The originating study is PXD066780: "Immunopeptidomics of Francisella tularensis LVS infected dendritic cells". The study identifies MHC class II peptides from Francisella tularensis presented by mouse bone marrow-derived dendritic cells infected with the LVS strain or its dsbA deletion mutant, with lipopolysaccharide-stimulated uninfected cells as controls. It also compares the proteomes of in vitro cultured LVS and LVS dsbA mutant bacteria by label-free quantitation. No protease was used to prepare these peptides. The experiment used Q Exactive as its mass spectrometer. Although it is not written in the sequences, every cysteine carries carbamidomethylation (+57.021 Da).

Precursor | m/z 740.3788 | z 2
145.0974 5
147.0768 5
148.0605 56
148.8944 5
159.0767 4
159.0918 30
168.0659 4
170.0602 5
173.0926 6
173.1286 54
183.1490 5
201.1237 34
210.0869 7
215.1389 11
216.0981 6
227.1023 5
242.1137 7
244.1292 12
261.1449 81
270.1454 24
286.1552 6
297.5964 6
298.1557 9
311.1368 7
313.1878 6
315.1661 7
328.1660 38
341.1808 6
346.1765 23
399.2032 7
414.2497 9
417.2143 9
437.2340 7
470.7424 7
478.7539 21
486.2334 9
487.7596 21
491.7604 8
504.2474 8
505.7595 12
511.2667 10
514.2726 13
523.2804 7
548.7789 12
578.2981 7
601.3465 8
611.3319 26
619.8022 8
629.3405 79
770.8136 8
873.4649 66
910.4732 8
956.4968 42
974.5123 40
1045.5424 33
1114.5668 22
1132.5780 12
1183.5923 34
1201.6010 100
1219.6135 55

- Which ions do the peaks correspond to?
  148.0605 y1 +E, 261.1449 y2 +I, 414.2497 b3 +KWV, 629.3405 b5 +NT, 873.4649 b7 +PF, 437.2340 b7++, 974.5123 b8 +T, 487.7596 b8++, 1045.5424 b9 +A, 523.2804 b9++, 1132.5780 b10 +S, 1219.6135 b11 +S, 298.1557 b2-NH3, 511.2667 b4-NH3, 611.3319 b5-H2O, 956.4968 b8-H2O, 478.7539 b8-H2O++, 514.2726 b9-H2O++, 1114.5668 b10-H2O, 1201.6010 b11-H2O, 601.3465 a5, 145.0974 int(TA-CO), 159.0767 int(AS), 173.0926 int(TA), 173.1286 int(SI-CO), 201.1237 int(SI), 216.0981 int(NT), 286.1552 int(WV), 315.1661 int(VNT), 328.1660 int(TPF-H2O), 346.1765 int(TPF), 417.2143 int(PFTA), 504.2474 int(PFTAS), 159.0918 Imm-W

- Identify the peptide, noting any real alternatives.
  KWVNTPFTASSIE
Confidence: near certain
Other candidates: nothing close

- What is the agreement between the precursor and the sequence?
  The expected m/z is 740.3775, making the error +1.7 ppm.

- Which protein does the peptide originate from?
  Interleukin-21 receptor (Il21r, Q9JHX3, Mus musculus), residues 290 to 302.

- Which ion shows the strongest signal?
  The ion b11-H2O accounts for m/z 1201.6010: the first 11 residues (KWVNTPFTASS), charge 1+ after loss of water.

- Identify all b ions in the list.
  b3, b5, b7, b8, b9, b10 and b11.